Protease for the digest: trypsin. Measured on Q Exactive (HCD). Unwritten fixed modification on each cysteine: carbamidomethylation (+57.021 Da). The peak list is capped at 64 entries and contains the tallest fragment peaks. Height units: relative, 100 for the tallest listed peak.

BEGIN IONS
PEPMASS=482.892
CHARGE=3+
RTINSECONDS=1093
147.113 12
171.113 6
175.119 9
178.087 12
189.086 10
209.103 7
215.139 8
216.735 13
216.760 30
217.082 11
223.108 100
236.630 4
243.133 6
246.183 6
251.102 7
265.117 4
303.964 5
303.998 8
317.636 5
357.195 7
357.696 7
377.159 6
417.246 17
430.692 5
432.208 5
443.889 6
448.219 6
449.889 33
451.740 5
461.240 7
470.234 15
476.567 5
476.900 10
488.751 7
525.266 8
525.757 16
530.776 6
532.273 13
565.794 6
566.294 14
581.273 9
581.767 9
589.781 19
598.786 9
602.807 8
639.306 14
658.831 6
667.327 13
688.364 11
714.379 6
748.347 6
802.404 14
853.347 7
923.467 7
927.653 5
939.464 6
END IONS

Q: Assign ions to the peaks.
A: 147.113 -> y1 +K | 246.183 -> y2 +V | 417.246 -> y4 +GN | 532.273 -> y5 +D | 688.364 -> y7 +GV | 802.404 -> y8 +N | 939.464 -> y9 +H | 470.234 -> y9++ | 598.786 -> y11++ +EQ | 251.102 -> b2 +SY | 525.757 -> y10-NH3++ | 589.781 -> y11-H2O++ | 223.108 -> a2

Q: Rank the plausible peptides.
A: SYEQHNGVDGNVK
Confidence: 0.99

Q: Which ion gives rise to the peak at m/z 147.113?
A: The signal at m/z 147.113 is annotated y1: the last residue (K), charge 1+.

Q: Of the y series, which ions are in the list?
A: y1, y2, y4, y5, y7, y8, y9 and y11.